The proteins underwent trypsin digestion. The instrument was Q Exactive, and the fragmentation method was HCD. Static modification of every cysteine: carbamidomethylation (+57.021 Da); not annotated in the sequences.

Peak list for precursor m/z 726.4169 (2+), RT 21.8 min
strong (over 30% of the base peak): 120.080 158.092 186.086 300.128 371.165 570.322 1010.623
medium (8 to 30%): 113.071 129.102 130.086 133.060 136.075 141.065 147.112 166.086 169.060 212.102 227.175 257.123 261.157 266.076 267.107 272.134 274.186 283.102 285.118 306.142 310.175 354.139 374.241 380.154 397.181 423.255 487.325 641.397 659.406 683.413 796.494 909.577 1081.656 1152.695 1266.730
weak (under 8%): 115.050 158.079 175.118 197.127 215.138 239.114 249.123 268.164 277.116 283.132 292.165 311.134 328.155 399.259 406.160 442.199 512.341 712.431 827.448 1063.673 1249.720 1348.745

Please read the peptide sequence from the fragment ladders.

At charge 2+, a precursor m/z of 726.4169 gives a neutral mass of 1450.819 Da.

Starting from water plus a proton (19.018), the y series reads from the C-terminus:
y1 147.112: +128.094 = K
y2 310.175: +163.063 = Y
y3 423.255: +113.080 = L/I
y4 570.322: +147.067 = F
y5 683.413: +113.091 = L/I
y6 796.494: +113.081 = L/I
y7 909.577: +113.083 = L/I
y8 1010.623: +101.046 = T
y9 1081.656: +71.033 = A
y10 1152.695: +71.039 = A
y11 1266.730: +114.035 = N
The gap from the last y ion to the whole peptide (MH+) is 185.10, which corresponds to a gap (could be A + N, or G + K, or G + Q, in either order)

The b ions, taken from the N-terminus, build up from a proton (1.007):
b2 186.086: +185.079 = a gap (could be A + N, or G + Q, in either order)
b3 300.128: +114.042 = N
b4 371.165: +71.037 = A
b5 442.199: +71.034 = A

Combined: {185.079}NAATLLLFLYK. These steps give only the mass of each gap. Mass does not tell L from I, so L stands for either.

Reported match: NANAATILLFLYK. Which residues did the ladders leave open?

NA weighs 185.080, for the gap of 185.079.
The peptide's calculated mass is 1450.818 Da.

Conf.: secure, 99%
Fragment assignments: imm F 120.08 | y1-H2O 129.10 | y1-NH3 130.09 | imm Y 136.08 | y1 147.11 | a2 158.09 | b2-NH3 169.06 | b2 186.09 | internal TI-H2O 197.13 | internal TI 215.14 | internal IL 227.18 | internal ANA 257.12 | internal LF 261.16 | a3 272.13 | b3-NH3 283.10 | y2-H2O 292.17 | b3 300.13 | y2 310.18 | b4-NH3 354.14 | b4 371.17 | internal LLF 374.24 | internal ATIL 399.26 | y3 423.26 | b5 442.20 | internal ILLF 487.33 | y4 570.32 | y5 683.41 | y6 796.49 | y7 909.58 | y8 1010.62 | y9 1081.66 | y10 1152.70 | y11-NH3 1249.72 | y11 1266.73